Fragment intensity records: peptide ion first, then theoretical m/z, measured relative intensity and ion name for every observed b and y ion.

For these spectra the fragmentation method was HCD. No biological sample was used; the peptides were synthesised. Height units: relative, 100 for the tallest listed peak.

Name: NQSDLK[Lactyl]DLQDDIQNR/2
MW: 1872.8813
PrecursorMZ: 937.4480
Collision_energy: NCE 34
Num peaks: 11
175.119 100 y1
243.109 19 b2
289.162 6 y2
445.168 9 b4
530.305 17 y4
645.331 14 y5
760.358 11 y6
1001.501 18 y8
1116.528 37 y9
1316.644 21 y10
1429.728 10 y11

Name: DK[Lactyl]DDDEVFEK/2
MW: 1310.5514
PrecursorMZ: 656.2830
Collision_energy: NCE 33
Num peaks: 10
147.113 49 y1
276.155 27 y2
316.150 38 b2
423.224 76 y3
431.177 14 b3
441.198 11 y7++
522.292 25 y4
651.335 14 y5
881.389 32 y7
996.416 100 y8

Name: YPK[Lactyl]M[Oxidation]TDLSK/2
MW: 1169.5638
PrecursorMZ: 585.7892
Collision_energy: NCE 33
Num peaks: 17
147.113 23 y1
234.145 26 y2
261.123 7 b2
347.229 19 y3
412.678 1 b6++
455.731 4 y7++
461.239 14 b3
462.256 4 y4
504.258 100 y8++
563.304 7 y5
608.275 5 b4
710.339 12 y6
824.349 12 b6
910.455 23 y7
937.434 2 b7
1007.508 15 y8
1024.466 1 b8

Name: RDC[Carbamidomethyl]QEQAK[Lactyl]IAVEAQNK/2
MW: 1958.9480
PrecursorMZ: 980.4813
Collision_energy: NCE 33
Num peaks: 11
147.113 26 y1
261.156 100 y2
272.135 18 b2
389.214 30 y3
460.251 85 y4
589.294 42 y5
688.362 29 y6
759.400 49 y7
872.484 16 y8
1072.600 11 y9
1143.637 10 y10

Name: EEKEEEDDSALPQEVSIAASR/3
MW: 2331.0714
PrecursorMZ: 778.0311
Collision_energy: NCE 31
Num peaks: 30
175.119 23 y1
259.092 3 b2
262.151 6 y2
323.140 8 b5++
333.188 13 y3
387.187 9 b3
404.225 3 y4
516.230 4 b4
517.309 3 y5
529.285 49 y10++
546.204 5 b9++
581.723 5 b10++
585.828 1 y11++
604.341 22 y6
638.265 6 b11++
703.410 25 y7
832.452 35 y8
844.410 7 y16++
889.342 2 b7
960.511 8 y9
973.453 1 y18++
1004.369 3 b8
1035.971 3 b19++
1037.500 1 y19++
1057.564 100 y10
1079.487 1 b20++
1091.401 6 b9
1162.438 18 b10
1275.522 9 b11
1328.717 1 y13